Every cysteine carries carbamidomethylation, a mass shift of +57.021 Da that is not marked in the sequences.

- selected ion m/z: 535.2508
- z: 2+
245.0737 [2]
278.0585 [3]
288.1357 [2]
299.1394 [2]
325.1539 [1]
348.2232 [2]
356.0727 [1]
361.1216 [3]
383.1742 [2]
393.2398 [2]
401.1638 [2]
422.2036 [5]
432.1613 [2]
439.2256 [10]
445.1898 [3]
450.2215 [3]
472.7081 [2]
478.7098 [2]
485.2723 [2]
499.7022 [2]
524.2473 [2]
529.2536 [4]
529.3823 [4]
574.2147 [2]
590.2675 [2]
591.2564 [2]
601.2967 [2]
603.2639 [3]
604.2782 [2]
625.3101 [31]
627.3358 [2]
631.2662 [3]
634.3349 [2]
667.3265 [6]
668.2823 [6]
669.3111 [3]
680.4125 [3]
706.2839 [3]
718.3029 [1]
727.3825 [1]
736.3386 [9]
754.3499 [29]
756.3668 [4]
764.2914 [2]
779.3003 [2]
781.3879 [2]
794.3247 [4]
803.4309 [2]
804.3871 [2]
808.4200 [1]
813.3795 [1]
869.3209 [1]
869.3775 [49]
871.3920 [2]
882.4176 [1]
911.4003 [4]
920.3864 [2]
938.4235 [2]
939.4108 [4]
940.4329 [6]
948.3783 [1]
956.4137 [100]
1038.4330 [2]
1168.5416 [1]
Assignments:
439.2256	y3
625.3101	y4
754.3499	y5
869.3775	y6
956.4137	y7
478.7098	y7++
445.1898	b4
631.2662	b5
794.3247	b6
422.2036	y3-NH3
736.3386	y5-H2O
245.0737	int. DE
Leading candidate: ISDEWYTR
Confidence: firm
Mods: none
Formula: C48H68N12O16
Calculated mass: 1068.4876 Da
Explained intensity: 66%
Backbone bonds with an ion: 6 of 7
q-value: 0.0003
Source protein: Collagen alpha-1(XII) chain (COL12A1, Q99715)
Peptide ends: one end was not made by the enzyme

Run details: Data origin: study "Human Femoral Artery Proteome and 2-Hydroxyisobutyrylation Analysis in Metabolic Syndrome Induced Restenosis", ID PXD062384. Sampled organism(s): Homo sapiens. Enzymatic digestion was performed using trypsin. The data come from timsTOF Pro. Multiply charged fragments may be listed at their singly charged m/z, since the data were charge-deconvoluted.